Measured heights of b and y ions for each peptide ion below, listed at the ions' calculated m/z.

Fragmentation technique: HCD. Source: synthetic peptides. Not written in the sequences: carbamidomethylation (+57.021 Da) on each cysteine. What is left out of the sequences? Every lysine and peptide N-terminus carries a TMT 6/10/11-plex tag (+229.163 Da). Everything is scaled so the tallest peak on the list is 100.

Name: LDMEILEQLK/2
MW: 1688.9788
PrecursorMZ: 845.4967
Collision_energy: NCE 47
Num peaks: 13
343.254 29 b1+
376.276 39 y1+
458.281 100 b2+
489.360 13 y2+
589.322 23 b3+
617.418 6 y3+
718.364 68 b4+
746.461 4 y4+
831.448 20 b5+
859.545 3 y5+
944.532 7 b6+
972.629 1 y6+
1073.575 5 b7+

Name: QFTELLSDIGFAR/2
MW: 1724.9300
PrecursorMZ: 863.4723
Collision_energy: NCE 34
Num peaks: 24
175.119 22 y1+
246.156 4 y2+
358.229 48 b1+
393.224 2 y3+
450.246 7 y4+
505.297 17 b2+
563.330 100 y5+
606.345 9 b3+
678.357 3 y6+
735.387 20 b4+
765.389 8 y7+
848.472 20 b5+
878.473 7 y8+
961.556 9 b6+
991.557 8 y9+
1048.588 3 b7+
1120.600 4 y10+
1163.615 24 b8+
1221.647 6 y11+
1276.699 2 b9+
1333.720 2 b10+
1368.716 9 y12+
1480.788 1 b11+
1551.826 2 b12+

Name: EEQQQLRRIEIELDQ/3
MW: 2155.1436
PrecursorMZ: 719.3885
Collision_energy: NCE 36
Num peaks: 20
147.076 100 y1+
262.103 71 y2+
359.213 21 b1+
375.187 7 y3+
488.255 36 b2+
508.275 7 y8++
571.312 14 b7++
616.314 14 b3+
617.314 7 y5+
649.362 21 b8++
705.904 7 b9++
744.373 21 b4+
770.426 21 b10++
770.926 21 y12++
834.955 21 y13++
891.489 29 b12++
899.476 14 y14++
948.031 7 b13++
1005.544 21 b14++
1015.542 7 y8+

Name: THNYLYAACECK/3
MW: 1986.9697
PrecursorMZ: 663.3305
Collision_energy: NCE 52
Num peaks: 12
234.642 28 b2++
291.664 100 b3++
331.218 23 b1+
373.195 17 b4++
376.276 15 y1+
468.277 63 b2+
536.306 11 y2+
582.320 31 b3+
665.349 4 y3+
745.383 7 b4+
825.380 2 y4+
858.467 2 b5+

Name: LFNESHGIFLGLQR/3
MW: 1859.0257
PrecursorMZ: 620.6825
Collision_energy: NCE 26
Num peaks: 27
175.119 8 y1+
303.178 4 y2+
343.254 2 b1+
416.262 4 y3+
473.283 29 y4+
479.253 49 b6++
490.323 2 b2+
507.764 99 b7++
520.804 41 y9++
564.306 100 b8++
586.367 22 y5+
604.366 7 b3+
628.841 2 y11++
637.840 36 b9++
685.862 1 y12++
694.382 20 b10++
722.893 12 b11++
733.436 98 y6+
759.397 2 y13++
779.435 7 b12++
820.440 51 b5+
843.464 6 b13++
846.520 24 y7+
903.541 84 y8+
957.499 2 b6+
1040.600 6 y9+
1127.632 2 y10+

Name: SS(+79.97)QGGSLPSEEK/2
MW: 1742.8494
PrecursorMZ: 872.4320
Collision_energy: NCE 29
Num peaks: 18
317.202 21 b1+
376.276 33 y1+
484.201 16 b2+
505.318 24 y2+
612.259 3 b3+
634.361 7 y3+
669.281 7 b4+
721.393 5 y4+
726.302 8 b5+
818.446 100 y5+
926.418 10 b7+
931.530 13 y6+
1018.562 7 y7+
1075.583 8 y8+
1132.605 16 y9+
1239.546 2 b10+
1260.663 14 y10+
1368.588 4 b11+